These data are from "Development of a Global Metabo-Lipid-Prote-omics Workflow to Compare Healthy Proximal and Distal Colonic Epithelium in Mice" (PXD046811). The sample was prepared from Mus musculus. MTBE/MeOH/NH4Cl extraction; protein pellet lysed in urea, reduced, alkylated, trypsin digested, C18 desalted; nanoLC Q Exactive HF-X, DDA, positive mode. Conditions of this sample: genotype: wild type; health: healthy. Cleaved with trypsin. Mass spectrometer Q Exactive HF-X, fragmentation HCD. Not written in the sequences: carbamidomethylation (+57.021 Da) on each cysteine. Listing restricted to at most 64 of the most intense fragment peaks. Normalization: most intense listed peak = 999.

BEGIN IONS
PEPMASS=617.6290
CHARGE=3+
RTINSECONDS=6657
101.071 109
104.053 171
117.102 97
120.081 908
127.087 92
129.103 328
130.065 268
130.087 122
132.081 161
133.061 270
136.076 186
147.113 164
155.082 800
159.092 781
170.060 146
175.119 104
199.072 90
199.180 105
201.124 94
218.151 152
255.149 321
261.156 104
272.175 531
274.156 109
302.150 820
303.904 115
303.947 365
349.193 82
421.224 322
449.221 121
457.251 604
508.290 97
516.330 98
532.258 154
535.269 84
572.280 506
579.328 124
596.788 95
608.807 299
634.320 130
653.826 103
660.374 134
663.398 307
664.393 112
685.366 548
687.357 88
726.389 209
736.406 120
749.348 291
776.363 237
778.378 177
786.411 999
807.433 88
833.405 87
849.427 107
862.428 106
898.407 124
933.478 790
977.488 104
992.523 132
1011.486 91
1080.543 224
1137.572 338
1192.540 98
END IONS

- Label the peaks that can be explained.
  m/z 147.11: y(1) +K
m/z 218.15: y(2) +A
m/z 349.19: y(3) +M
m/z 535.27: y(4) +W
m/z 778.38: y(6) +DK
m/z 1192.54: y(9) +NNW
m/z 596.79: y(9) 2+
m/z 776.36: y(12) 2+ +DML
m/z 129.10: y(1)-H2O
m/z 130.09: y(1)-NH3
m/z 201.12: y(2)-NH3
m/z 272.18: a(2)
m/z 104.05: immonium M
m/z 159.09: immonium W

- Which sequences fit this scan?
  WLDMLNNWDKWMAK - near certain